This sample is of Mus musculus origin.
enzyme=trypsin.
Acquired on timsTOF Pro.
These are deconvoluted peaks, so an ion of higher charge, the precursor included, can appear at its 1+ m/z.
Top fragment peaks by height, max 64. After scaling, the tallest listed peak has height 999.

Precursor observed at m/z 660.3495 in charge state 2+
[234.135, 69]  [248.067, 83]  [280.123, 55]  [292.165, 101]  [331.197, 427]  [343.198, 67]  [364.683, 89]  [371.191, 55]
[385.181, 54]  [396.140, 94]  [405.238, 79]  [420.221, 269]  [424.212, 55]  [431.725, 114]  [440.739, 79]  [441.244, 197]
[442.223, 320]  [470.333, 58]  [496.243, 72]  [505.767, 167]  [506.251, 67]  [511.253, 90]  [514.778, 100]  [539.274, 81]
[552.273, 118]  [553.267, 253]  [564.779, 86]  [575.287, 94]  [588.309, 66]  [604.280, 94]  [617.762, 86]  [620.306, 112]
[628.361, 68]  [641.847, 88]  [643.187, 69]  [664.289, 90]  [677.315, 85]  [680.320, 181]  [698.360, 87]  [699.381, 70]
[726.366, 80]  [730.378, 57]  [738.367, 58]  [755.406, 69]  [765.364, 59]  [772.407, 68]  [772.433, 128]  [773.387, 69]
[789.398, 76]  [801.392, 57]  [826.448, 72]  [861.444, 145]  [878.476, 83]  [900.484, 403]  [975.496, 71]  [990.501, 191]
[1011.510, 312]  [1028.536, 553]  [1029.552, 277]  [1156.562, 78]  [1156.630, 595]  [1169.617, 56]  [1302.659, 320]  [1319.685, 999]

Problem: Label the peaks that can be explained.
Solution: y3 = 331.197, y8 = 900.484, y9 = 1028.536, y10 = 1156.630, b2 = 292.165, b3 = 420.221, b7 = 861.444, y4-H2O = 441.244, y9-NH3 = 1011.510, y9-H2O 2+ = 505.767, b6-NH3 = 773.387, b10-NH3 = 1156.562, precursor = 1319.685, EQL internal = 371.191

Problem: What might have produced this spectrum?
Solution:
1) YKQEQLAQPSK (confidence 99%)

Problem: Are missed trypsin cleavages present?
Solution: 1, namely after K2.